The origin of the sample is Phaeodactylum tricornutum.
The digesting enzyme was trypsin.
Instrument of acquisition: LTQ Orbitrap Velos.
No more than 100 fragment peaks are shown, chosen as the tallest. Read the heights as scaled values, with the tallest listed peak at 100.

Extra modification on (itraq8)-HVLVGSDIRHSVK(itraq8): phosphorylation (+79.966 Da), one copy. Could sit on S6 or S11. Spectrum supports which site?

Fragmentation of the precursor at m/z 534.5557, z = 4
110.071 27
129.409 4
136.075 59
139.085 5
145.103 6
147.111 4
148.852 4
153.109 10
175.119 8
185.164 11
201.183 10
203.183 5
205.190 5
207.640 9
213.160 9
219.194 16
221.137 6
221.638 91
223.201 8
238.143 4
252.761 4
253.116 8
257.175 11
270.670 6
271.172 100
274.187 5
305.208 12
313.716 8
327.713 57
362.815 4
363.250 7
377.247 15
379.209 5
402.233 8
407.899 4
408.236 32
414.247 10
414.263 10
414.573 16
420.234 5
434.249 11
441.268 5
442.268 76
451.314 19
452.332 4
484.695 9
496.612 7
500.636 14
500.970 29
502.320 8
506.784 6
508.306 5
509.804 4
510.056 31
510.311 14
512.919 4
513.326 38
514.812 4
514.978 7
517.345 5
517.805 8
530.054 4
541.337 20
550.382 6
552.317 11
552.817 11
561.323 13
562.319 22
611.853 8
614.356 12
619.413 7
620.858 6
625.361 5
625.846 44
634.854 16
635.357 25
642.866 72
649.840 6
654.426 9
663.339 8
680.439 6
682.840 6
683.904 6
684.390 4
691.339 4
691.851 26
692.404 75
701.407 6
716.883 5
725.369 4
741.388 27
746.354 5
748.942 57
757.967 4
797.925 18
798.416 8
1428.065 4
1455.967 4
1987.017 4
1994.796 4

Ion(s) b7^2 at 506.784 and y6^2 at 562.319: match for S11, no match for S6. With the modification at S11, the peptide reads (itraq8)-HVLVGSDIRHS(ph)VK(itraq8).

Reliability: 0.99
Peak assignments: y1 = 451.314, y2 = 550.382, y6^2 = 562.319, y8^2 = 663.339, y9^2 = 691.851, y10^2 = 741.388, y11^2 = 797.925, b1 = 442.268, b1^2 = 221.638, b2 = 541.337, b2^2 = 271.172, b3 = 654.426, b3^2 = 327.713, b4^2 = 377.247, b7^2 = 506.784, y6-H3PO4^2 = 513.326, y8-H3PO4^2 = 614.356, y9-H3PO4^2 = 642.866, y9-H2O^2 = 682.840, y10-H3PO4^2 = 692.404, y11-H3PO4^2 = 748.942, parent-H3PO4^4 = 510.056, parent-H2O^4 = 530.054, internal VL-CO = 185.164, internal VL = 213.160, H immonium = 110.071, whole tag = 305.208, parent-H3PO4^4 13C = 510.311